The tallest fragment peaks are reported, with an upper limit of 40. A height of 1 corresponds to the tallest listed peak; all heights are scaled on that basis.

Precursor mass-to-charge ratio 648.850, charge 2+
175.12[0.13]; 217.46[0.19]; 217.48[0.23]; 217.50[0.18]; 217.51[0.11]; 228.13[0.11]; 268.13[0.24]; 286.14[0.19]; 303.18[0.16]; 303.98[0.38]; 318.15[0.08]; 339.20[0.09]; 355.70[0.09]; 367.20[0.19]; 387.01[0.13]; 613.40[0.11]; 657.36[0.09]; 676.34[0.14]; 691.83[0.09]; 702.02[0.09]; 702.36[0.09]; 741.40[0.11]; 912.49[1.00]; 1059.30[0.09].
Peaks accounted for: 175.12 [y1]; 303.18 [y2]; 702.36 [y6]; 912.49 [y8]; 286.14 [b3]; 268.13 [b3-H2O]; 367.20 [b4-H2O]; 228.13 [int. LN]
Suggested sequence: SPTVPLNVADQR
Probability correct: 90%
Monoisotopic mass: 1295.6834 Da
Protein: Solute carrier family 12 member 2 (slc12a2, A0A0G2KTI4)
Residues the ladder does not order: S1-T3, P5-L6, N7-D10

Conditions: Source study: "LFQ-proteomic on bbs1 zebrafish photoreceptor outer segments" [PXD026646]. Organism: Danio rerio. Experimental condition: material: photoreceptor outer segments (retina); genotype: wild type sibling; time: adult, 5 months; extract: sucrose gradient enriched outer segments. Digestion enzyme: trypsin. Instrument and fragmentation method: Q Exactive HF, HCD.